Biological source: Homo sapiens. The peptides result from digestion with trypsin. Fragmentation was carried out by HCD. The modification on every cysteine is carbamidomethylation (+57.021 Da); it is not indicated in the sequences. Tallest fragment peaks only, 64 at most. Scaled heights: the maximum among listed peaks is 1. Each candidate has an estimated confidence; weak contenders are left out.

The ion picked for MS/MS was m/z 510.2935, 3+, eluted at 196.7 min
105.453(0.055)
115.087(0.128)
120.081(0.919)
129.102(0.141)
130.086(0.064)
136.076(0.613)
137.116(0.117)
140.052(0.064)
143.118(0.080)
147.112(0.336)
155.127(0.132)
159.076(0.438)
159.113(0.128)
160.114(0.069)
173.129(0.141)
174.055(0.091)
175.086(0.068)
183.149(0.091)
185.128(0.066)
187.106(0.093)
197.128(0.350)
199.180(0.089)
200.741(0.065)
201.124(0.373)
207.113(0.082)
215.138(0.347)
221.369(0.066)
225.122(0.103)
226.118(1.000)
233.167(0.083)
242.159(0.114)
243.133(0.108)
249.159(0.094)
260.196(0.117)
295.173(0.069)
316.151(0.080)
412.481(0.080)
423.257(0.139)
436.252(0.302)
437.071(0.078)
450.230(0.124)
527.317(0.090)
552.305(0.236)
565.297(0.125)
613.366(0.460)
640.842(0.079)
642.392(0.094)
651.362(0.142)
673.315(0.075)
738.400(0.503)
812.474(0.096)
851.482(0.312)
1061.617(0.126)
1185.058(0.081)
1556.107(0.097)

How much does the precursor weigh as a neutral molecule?
Take the m/z, subtract 1.00728, multiply what remains by 3, and you get 1527.859 Da.

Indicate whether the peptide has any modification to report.
No, none.

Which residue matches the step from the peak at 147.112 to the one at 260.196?
They sit 113.084 apart, and that matches leucine or isoleucine (L/I) (residue mass 113.084).

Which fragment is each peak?
y1-H2O	129.102
y1-NH3	130.086
immonium Y	136.076
y1	147.112
a2	215.138
b2-H2O	225.122
b2	243.133
y2	260.196
int SVE	316.151
y3	423.257
int LPQP	436.252
b4-H2O	450.230
y4	552.305
b5	565.297
y5	651.362
y6	738.400
y7	851.482
y9	1061.617

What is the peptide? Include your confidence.
ELPQPLLSVEYLK [0.99]

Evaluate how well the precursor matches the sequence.
By calculation the m/z is 510.2922, which means an error of +2.5 ppm.